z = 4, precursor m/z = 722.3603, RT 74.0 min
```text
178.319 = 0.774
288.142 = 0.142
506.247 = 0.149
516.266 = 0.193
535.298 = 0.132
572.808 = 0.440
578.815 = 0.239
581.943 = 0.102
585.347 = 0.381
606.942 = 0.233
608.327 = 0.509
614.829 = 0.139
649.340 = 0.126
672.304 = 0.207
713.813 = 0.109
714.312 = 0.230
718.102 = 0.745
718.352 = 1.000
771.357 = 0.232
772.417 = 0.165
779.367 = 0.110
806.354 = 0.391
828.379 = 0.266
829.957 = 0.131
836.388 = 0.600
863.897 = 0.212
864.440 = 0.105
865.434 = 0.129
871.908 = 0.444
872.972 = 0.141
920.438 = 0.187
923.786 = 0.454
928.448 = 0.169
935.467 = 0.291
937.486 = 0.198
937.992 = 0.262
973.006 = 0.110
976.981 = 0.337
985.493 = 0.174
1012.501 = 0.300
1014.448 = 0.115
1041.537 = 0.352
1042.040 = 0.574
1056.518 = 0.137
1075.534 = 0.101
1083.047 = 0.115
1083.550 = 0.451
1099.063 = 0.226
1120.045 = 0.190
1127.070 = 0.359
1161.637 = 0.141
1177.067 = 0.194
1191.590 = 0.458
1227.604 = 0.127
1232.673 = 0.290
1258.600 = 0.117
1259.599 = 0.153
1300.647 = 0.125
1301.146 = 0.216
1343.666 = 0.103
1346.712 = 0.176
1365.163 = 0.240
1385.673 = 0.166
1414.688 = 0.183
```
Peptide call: TRPYNQSALIANITPSEAHNGEAFER
Conf.: very strong
Mods: none | Chemical formula: C124H192N38O42 | Theoretical neutral mass: 2885.4056 Da | Mass error: +2.2 ppm | Bonds covered: 19 of 25 | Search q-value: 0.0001 | Order taken from the database: R2-P3, Q6-S7, I13-T14, P15-S16, N20-G21, A23-F24
Ions assigned:
z_2+	288.142
z_4+	506.247
b_9++	516.266
c_4+	535.298
b_10++	572.808
b_11++	608.327
c_5+	649.340
y_12++	672.304
y_13-H2O++	713.813
y_13-NH3++	714.312
precursor-NH3++++	718.102
precursor-NH3++++ isotope	718.352
z_14++	771.357
b_14++	772.417
y_14++	779.367
z_7+	806.354
z_15++	828.379
y_15++	836.388
z_16++	863.897
y_16++	871.908
c_16++	872.972
z_17++	920.438
z_25+++	923.786
y_17++	928.448
c_8+	935.467
c_17++	937.486
c_17++ isotope	937.992
c_18++	973.006
z_18++	976.981
z_19++	1012.501
z_9+	1014.448
c_19++	1041.537
c_19++ isotope	1042.040
z_21++	1120.045
c_21++	1127.070
c_10+	1161.637
z_22++	1177.067
c_22++	1191.590
c_11+	1232.673
z_23++	1258.600
c_24++	1300.647
c_24++ isotope	1301.146
c_12+	1346.712
c_25++	1365.163

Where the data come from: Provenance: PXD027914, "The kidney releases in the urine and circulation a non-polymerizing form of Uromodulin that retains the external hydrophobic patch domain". Sample details: organism: Homo sapiens; method: Orbitrap Fusion Lumos, trypsin digest, EThcD. Cleavage enzyme: trypsin. Precursor fragmentation: EThcD.